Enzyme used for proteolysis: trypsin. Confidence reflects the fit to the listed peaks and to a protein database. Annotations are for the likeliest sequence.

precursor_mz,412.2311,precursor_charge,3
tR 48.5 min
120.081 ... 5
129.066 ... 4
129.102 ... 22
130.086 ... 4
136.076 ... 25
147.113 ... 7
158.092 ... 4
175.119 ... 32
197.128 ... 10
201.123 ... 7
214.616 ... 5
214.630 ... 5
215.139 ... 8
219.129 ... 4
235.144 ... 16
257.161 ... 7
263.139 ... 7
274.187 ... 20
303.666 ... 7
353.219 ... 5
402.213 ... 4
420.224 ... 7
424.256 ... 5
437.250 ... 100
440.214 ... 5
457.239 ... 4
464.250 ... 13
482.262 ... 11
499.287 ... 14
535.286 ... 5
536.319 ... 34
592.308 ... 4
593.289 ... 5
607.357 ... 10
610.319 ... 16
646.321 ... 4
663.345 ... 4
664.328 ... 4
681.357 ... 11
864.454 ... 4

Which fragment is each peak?
175.12 = y1 +R | 274.19 = y2 +V | 437.25 = y3 +Y | 219.13 = y3++ | 536.32 = y4 +V | 607.36 = y5 +A | 864.45 = y7 +EQ | 158.09 = y1-NH3 | 257.16 = y2-NH3 | 420.22 = y3-NH3 | 353.22 = b3-H2O | 482.26 = b4-H2O | 610.32 = b5-H2O | 681.36 = b6-H2O | 215.14 = a2 | 235.14 = int VY-CO | 263.14 = int VY | 457.24 = int KEQA | 499.29 = int IKEQ | 136.08 = imm. Y

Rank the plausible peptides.
EIKEQAVYVR (high)